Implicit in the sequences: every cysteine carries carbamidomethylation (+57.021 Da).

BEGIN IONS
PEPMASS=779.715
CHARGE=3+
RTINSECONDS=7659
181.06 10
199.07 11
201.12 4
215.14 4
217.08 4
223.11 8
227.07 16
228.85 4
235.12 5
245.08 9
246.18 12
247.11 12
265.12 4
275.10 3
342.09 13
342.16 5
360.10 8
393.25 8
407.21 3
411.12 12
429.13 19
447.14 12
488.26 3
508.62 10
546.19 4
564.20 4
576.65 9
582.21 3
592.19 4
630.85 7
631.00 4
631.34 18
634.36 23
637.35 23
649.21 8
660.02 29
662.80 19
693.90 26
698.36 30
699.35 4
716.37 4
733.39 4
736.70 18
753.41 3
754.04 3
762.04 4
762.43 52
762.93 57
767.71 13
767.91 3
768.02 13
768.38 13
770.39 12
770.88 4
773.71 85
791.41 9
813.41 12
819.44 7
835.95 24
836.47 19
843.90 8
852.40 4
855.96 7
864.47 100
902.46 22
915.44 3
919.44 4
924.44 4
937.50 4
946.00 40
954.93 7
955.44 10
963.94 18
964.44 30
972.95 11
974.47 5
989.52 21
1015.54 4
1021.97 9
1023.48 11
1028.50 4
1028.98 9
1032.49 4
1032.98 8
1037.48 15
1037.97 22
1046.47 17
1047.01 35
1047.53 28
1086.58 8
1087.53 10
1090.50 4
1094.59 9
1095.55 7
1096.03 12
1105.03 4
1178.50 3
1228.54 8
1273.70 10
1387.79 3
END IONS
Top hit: EDDSYGFHLNAIRGQPGSFVK
Probability: 99%
Theoretical neutral mass: 2336.1186 Da | Explained intensity: 61% | Cleavages seen: 14 of 20 | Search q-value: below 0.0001 | Source protein: Na(+)/H(+) exchange regulatory cofactor NHE-RF3 (Pdzk1, Q9JIL4) | Precursor neutral mass: 2336.123 Da | Residues whose order the peaks leave open: N10-R13, G14-Q15, P16-S18
Peak labels: a2+ = 217.08 | b2-H2O+ = 227.07 | b2+ = 245.08 | y2+ = 246.18 | b3-H2O+ = 342.09 | int. GFH = 342.16 | b3+ = 360.10 | y3+ = 393.25 | b4-H2O+ = 429.13 | b4+ = 447.14 | b5-H2O+ = 592.19 | y6+ = 634.36 | y12++ = 637.35 | b6-H2O+ = 649.21 | y18+++ = 660.02 | y13++ = 693.90 | y19+++ = 698.36 | y20+++ = 736.70 | y14++ = 762.43 | y14++ isotope = 762.93 | precursor-H2O+++ = 773.71 | y8+ = 819.44 | y15++ = 835.95 | b15++ = 852.40 | y16-NH3++ = 855.96 | y16++ = 864.47 | y17-NH3++ = 937.50 | y17++ = 946.00 | b18-H2O++ = 963.94 | b18-NH3++ = 964.44 | b18++ = 972.95 | y18++ = 989.52 | b19-H2O++ = 1037.48 | b19-NH3++ = 1037.97 | b19++ = 1046.47 | y20-H2O++ = 1095.55 | b20++ = 1096.03 | y12+ = 1273.70

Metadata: The material is from Mus musculus. Recorded for this sample: material: primary hepatocytes; genotype: liver-specific Cluh knockout. Enzyme used for proteolysis: trypsin. Spectra were recorded on Q Exactive using HCD fragmentation.